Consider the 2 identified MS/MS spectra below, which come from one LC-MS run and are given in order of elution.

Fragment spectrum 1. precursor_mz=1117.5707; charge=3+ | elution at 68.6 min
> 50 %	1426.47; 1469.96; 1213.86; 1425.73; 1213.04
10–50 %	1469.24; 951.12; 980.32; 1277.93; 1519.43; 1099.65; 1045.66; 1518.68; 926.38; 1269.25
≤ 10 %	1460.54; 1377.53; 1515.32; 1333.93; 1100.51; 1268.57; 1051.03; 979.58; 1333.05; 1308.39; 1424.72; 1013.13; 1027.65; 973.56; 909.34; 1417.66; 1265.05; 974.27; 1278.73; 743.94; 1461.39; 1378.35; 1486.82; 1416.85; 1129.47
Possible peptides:
#1 NSLVSPAQEPAPLQTAMEPQTTVVHNATDGIK[Label:13C(6)] - 90%
Mass error: -0.5 ppm | Bond coverage: 8 of 31 | Organism: Mus musculus
Peak labels: 1425.73 y27++ | 1213.04 y23++ | 1469.24 y28++ | 951.12 y27+++ or y18-H2O++ | 980.32 y28+++ | 1277.93 y24++ | 1045.66 b20++ | 1518.68 y29++ | 926.38 b9+ | 1460.54 y28-H2O++ or y28-NH3++ | 1377.53 y26++ | 1013.13 y29+++ | 743.94 y14++ | 1486.82 y14+ | 1416.85 y27-H2O++

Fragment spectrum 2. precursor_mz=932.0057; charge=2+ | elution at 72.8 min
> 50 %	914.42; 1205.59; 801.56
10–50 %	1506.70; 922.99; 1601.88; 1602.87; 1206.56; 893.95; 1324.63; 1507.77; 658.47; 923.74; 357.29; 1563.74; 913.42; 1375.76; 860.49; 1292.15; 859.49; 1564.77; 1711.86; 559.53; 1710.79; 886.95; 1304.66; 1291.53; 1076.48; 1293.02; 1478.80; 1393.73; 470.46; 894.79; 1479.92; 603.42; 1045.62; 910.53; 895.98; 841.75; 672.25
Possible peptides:
#1 VR[Label:13C(6)]PAELEQFESTIGFK[Label:13C(6)] - 99%
Mass error: -0.4 ppm | Bond coverage: 10 of 15 | Organism: Mus musculus
Peak labels: 1205.59 b10+ | 801.56 b7+ | 1506.70 b13+ | 922.99 p-H2O++ | 1601.88 y14+ | 1602.87 y14+ M+1 | 1206.56 b10+ M+1 | 1507.77 b13+ M+1 | 658.47 y6+ | 357.29 y3+ | 1563.74 b14+ | 1375.76 b12-H2O+ | 1564.77 b14+ M+1 | 1711.86 b15+ M+1 | 559.53 b5+ | 1710.79 b15+ | 1304.66 y11+ | 1076.48 b9+ | 1478.80 a13+ | 1393.73 b12+ | 470.46 y4+ | 603.42 b10++ | 1045.62 y9-NH3+ | 672.25 b6+

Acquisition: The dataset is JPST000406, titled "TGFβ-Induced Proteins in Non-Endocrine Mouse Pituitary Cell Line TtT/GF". Organism of origin: Mus musculus. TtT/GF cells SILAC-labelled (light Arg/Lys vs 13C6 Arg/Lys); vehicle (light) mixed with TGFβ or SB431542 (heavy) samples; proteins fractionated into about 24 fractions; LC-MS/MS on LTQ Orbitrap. Recorded for this sample: strain: TtT/GF; material: cultured cells; silac mix: vehicle (light) and SB431542 TGFβ receptor I inhibitor (heavy); fraction: fraction 5. Digest: trypsin. Measured on LTQ Orbitrap. Fragments were measured at unit resolution, so match them within 0.5 m/z.